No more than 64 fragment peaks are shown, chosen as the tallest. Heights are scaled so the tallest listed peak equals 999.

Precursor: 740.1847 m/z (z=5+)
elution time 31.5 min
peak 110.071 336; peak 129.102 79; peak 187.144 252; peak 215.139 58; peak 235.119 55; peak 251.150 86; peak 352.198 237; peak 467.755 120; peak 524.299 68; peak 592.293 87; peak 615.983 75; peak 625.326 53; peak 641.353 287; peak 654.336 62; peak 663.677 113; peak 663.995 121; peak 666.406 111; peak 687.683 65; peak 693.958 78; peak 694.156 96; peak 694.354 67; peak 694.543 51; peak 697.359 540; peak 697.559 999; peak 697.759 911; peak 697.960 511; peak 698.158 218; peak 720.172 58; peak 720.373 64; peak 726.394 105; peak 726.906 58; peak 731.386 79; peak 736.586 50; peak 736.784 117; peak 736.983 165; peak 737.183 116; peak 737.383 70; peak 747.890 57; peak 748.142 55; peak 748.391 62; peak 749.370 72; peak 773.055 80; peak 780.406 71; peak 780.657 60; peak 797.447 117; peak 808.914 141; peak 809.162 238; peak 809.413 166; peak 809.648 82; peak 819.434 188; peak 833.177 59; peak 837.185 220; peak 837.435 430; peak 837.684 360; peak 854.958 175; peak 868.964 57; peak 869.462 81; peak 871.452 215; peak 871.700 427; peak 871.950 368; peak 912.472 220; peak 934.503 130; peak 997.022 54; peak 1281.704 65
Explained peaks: 666.406 y6 | 797.447 y7 | 934.503 y8 | 467.755 y8(2+) | 524.299 y9(2+) | 1281.704 y11 | 641.353 y11(2+) | 819.434 y15(2+) | 854.958 y16(2+) | 912.472 y17(2+) | 654.336 y18(3+) | 697.359 y32(5+) | 215.139 b2 | 352.198 b3 | 868.964 b16(2+) | 625.326 b17(3+) | 663.677 b18(3+) | 749.370 b21(3+) | 773.055 b22(3+) | 187.144 a2 | 736.586 precursor-18(5+) | 736.784 precursor-17(5+) | 110.071 H immonium | 697.559 y32(5+) iso1 | 697.759 y32(5+) iso2 | 697.960 y32(5+) iso3 | 736.983 precursor-17(5+) iso1 | 737.183 precursor-17(5+) iso2 | 737.383 precursor-17(5+) iso3 | 869.462 b16(2+) iso1
Possible peptides: {"TLHLDEGGFRLVINNGHDAGEAVPHLHMHLLAGR": "90%"}
PTMs: none
Formula: C162H254N52O46S
Calculated monoisotopic mass: 3695.8855 Da
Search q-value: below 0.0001
Protein match: Histidine triad (HIT) protein (Amuc_0268, B2UMG2)
Position in protein: 74-107
Observed mass: 3695.887 Da

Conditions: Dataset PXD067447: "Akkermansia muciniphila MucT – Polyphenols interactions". Species sampled: Akkermansia muciniphila ATCC BAA-835. Recorded for this sample: strain: MucT (ATCC BAA-835); material: cells; medium: basal medium; treatment: vehicle control; time: 21 h. The peptides result from digestion with trypsin. Data were collected with HCD fragmentation on Orbitrap Exploris 480.